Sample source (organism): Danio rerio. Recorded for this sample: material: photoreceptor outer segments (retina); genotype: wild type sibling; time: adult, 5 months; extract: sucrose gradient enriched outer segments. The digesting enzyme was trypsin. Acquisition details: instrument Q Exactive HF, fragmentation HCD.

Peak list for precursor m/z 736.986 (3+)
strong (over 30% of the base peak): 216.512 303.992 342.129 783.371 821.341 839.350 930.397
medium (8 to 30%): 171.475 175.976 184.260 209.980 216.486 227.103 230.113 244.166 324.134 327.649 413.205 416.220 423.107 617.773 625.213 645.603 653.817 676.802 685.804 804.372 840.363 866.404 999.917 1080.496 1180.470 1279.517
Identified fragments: [(244.166, "y2"), (783.371, "y7"), (930.397, "y8"), (685.804, "y12^2+"), (324.134, "b3"), (625.213, "b6"), (839.350, "b8"), (1180.470, "b11"), (866.404, "y8-64"), (1080.496, "y10-64"), (676.802, "y12-18^2+"), (821.341, "b8-18"), (230.113, "SAA internal"), (342.129, "PED internal")]
First choice: DAHGDEITPEDVM(ox)SAAM(ox)YPK
Certainty: 90%
Matched intensity: 51%; Bond coverage: 7 of 19; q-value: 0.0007